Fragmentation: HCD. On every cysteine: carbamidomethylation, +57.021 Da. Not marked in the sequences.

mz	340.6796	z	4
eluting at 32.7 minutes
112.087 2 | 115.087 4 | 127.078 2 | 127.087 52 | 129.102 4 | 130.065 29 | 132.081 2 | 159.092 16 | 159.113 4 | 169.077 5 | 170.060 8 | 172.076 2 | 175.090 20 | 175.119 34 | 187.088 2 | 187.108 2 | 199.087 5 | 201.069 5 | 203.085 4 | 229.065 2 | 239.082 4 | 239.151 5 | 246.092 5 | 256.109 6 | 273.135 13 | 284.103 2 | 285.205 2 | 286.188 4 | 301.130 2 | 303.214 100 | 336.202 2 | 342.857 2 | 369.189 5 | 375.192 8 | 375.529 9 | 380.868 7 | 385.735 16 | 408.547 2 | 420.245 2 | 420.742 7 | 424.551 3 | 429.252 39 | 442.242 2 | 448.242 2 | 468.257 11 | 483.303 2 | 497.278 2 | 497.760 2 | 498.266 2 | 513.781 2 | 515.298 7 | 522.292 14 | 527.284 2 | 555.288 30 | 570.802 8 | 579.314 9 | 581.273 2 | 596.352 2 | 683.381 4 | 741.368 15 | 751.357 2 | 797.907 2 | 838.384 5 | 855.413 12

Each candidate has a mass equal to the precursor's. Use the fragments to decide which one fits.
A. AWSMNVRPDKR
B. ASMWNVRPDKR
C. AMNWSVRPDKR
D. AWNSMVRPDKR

AMNWSVRPDKR, choice C.

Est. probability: 0.99
Fragment annotation:
175.119: y1
303.214: y2
515.298: y4
336.202: y5++
385.735: y6++
429.252: y7++
522.292: y8++
579.314: y9++
203.085: b2
285.205: y2-H2O
286.188: y2-NH3
498.266: y4-NH3
420.245: y7-H2O++
420.742: y7-NH3++
513.781: y8-NH3++
570.802: y9-NH3++
175.090: a2
159.113: int(SV-CO)
187.108: int(SV)
246.092: int(MN)
273.135: int(NW-CO)
301.130: int(NW)
369.189: int(RPD)
468.257: int(VRPD)
112.087: R-NH3 immonium
159.092: W immonium